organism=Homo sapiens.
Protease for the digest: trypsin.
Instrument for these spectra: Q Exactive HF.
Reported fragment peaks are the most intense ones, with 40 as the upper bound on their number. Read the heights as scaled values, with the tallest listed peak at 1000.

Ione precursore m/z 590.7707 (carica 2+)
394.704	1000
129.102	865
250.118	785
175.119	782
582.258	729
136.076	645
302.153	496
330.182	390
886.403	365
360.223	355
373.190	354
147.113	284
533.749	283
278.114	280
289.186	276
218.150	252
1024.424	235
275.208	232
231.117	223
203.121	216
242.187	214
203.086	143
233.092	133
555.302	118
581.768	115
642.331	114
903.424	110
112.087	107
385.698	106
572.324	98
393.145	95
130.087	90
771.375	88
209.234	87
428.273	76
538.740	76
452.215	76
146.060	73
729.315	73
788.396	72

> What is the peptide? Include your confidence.
1) NYDESGSPRR (prob. 99%)

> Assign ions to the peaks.
immonium R-NH3 (112.087), immonium Y (136.076), y(1) (175.119), a(2) (250.118), b(2) (278.114), y(6)++ (330.182), y(7)-H2O++ (385.698), b(3) (393.145), y(7)++ (394.704), y(3) (428.273), y(8)++ (452.215), y(9)++ (533.749), y(5)-NH3 (555.302), y(5) (572.324), parent-H2O++ (581.768), parent-NH3++ (582.258), y(6)-NH3 (642.331), y(7)-NH3 (771.375), y(7) (788.396), y(8)-NH3 (886.403), y(8) (903.424)